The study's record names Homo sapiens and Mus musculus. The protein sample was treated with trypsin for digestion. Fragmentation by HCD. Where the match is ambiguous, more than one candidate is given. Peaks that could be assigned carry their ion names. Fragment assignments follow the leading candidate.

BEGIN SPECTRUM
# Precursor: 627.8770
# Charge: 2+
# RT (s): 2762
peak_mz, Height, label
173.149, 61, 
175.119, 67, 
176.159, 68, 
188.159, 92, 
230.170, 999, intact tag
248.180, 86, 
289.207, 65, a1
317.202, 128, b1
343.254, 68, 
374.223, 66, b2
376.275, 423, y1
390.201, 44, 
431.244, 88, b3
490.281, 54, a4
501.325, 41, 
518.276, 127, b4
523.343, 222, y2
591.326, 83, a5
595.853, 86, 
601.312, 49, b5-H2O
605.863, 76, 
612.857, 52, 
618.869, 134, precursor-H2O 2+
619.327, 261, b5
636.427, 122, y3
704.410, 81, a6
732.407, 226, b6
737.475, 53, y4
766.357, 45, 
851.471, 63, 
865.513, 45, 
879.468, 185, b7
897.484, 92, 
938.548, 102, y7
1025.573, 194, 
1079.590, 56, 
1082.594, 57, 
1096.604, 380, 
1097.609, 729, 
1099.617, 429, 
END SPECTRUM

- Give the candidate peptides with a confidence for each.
    [TMT6plex]-SGGSTLFK[TMT6plex] 0.99

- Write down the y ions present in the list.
  y1, y2, y3, y4 and y7.

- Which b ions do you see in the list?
  b1, b2, b3, b4, b5, b6 and b7.